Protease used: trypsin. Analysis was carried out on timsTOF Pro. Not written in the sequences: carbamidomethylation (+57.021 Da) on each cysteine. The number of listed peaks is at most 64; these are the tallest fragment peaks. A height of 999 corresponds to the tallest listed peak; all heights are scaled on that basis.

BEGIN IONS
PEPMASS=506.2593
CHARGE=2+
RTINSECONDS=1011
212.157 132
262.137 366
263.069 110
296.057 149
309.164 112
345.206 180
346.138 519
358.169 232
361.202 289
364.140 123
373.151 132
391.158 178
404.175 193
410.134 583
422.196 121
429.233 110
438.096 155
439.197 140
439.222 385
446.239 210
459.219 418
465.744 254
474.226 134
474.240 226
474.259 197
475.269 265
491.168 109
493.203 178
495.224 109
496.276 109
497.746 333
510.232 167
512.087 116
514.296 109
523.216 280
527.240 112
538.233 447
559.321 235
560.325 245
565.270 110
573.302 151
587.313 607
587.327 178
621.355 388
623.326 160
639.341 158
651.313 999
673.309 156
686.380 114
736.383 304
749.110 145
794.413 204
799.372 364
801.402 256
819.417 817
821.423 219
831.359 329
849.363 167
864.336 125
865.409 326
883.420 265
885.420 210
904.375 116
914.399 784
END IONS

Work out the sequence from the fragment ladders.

The neutral mass of the precursor (m/z 506.2593, 2+) is 1010.504 Da.

Stepping through the y ions from the C-terminus, beginning from water plus a proton (19.018):
y2 262.137: +243.119 = a gap, perhaps D + K, or G + W, or R + S
y3 361.202: +99.065 = V
y5 621.355: +260.153 = a gap, perhaps F + L/I
y6 736.383: +115.028 = D
y7 883.420: +147.037 = M(+15.99)
Gap from the last y ion to MH+: 128.09 = K

b series, read from the N-terminus, starting from a proton (1.007):
b? 391.158: +390.151 = a gap, not read here
b? 538.233: +147.075 = F
b? 651.313: +113.080 = L/I
b? 865.409: +214.096 = a gap, perhaps D + V
Remaining mass between the last b ion and MH+ - H2O: 128.09 = K

Across the two ladders, b 865.409 to the complement of y 262.137: 115.03 = D

So the match is KM[Oxidation]DFIVDK, and its mass works out to 1010.511 Da. The mass differences alone cannot distinguish L from I.

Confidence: very strong, 99%
Assigned peaks: b5 (651.313); y7-CH4SO (819.417); b5-CH4SO (587.313); internal M[Oxidation]DF (410.134); b4 (538.233); y5 (621.355); y2 (262.137); parent-NH3²⁺ (497.746); b7 (865.409); y6 (736.383); y3 (361.202); internal M[Oxidation]DFI (523.216); y7 (883.420); parent-CH4SO²⁺ (474.259); b3 (391.158); a4 (510.232); b3-H2O (373.151); b6-CH4SO (686.380)